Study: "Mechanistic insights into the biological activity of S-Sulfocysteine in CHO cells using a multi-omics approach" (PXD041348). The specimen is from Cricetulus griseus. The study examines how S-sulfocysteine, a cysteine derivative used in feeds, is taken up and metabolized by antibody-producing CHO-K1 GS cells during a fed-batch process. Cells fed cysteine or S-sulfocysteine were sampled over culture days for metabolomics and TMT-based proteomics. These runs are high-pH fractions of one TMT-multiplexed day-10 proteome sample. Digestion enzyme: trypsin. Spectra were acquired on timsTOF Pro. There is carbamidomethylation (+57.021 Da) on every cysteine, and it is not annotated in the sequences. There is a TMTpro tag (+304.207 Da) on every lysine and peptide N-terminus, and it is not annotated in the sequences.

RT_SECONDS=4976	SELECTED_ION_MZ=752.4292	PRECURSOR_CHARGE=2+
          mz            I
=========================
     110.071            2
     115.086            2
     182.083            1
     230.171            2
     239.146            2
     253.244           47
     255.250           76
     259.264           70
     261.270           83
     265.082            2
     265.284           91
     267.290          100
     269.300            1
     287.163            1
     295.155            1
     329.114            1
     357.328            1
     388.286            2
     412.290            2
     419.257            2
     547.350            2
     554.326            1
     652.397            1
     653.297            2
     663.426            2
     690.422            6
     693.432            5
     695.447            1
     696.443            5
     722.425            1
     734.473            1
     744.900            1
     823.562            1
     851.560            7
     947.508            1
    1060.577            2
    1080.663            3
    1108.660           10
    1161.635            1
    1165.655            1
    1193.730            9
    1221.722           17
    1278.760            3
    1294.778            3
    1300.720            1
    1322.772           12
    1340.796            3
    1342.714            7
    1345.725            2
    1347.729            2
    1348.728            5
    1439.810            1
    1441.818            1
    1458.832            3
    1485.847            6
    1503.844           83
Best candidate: NKPCITY (0.60)
Fragment matches:
- prec, 1503.84
- b5, 1221.72
- b6, 1322.77
- b4, 1108.66
- a5, 1193.73
- b2, 851.56
- a6, 1294.78
- y5, 653.30
- b1, 419.26
- a2, 823.56
- y1, 182.08